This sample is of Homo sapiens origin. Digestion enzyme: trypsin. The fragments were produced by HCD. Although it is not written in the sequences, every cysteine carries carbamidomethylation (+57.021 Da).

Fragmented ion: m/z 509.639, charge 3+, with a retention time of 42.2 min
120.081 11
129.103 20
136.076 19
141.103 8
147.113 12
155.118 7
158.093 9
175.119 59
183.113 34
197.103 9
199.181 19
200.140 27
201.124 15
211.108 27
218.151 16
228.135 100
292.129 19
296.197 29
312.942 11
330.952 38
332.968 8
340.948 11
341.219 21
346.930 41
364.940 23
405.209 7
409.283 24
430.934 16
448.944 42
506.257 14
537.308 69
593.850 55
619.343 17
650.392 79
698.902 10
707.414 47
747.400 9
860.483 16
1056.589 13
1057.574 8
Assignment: INLIGRLQLTTER - near certain, 99%
Explained intensity: 57%
Bonds covered: 10 of 12
Protein: Cullin-5 (CUL5, Q93034)
Residues: 686-698
Protein's organism: Homo sapiens
Residues whose order the peaks leave open: G5-R6, T11-E12
Annotated peaks:
158.093  y1-NH3
175.119  y1
200.140  a2
211.108  b2-NH3
228.135  b2
341.219  b3
405.209  y3
506.257  y4
537.308  y9(2+)
593.850  y10(2+)
619.343  y5
650.392  y11(2+)
698.902  y12-NH3(2+)
707.414  y12(2+)
747.400  y6
860.483  y7
1056.589  y9-NH3